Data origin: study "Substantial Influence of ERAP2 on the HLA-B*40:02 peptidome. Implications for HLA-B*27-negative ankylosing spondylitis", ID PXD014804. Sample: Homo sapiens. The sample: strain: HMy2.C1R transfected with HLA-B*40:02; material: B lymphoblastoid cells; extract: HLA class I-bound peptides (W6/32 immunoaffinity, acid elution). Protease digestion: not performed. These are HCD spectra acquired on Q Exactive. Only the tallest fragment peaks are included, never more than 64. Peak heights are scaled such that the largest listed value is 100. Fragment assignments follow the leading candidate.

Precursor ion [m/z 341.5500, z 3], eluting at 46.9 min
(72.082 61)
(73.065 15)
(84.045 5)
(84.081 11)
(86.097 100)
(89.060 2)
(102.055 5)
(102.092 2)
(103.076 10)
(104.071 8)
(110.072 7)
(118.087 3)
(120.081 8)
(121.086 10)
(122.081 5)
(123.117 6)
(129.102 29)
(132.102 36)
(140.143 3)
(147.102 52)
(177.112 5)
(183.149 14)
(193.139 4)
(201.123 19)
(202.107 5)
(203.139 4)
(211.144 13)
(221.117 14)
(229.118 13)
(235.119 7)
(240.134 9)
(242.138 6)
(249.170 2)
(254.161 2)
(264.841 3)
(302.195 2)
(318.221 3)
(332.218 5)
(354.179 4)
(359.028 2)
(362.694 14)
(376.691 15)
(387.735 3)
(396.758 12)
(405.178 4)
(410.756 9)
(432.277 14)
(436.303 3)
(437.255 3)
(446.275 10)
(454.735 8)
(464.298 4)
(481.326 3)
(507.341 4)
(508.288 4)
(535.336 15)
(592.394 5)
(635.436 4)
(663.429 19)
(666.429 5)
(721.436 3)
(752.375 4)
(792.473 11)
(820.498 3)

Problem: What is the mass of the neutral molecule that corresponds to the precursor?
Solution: It comes to 1021.628 Da, via (m/z − 1.00728) × 3.

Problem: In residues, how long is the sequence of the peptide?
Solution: The peptide is 9 residues long.

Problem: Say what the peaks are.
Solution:
132.10 → y1+ +L
203.14 → y2+ +A
666.43 → y6+
229.12 → b2+ +VE
820.50 → b7+
410.76 → b7++
446.28 → b8++ +A
201.12 → a2+
464.30 → int PRPL
535.34 → int PRPLA
72.08 → imm. V
84.05 → imm. E-H2O
84.08 → imm. K-NH3
86.10 → imm. L/I
102.06 → imm. E

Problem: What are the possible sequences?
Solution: VEKPRPLAL (highly likely, 85%)

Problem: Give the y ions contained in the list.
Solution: y1, y2 and y6.

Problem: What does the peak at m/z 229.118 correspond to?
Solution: The peak at m/z 229.118 belongs to b2+, i.e. the first 2 residues (VE), charge 1+.

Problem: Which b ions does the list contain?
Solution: b2, b7 and b8.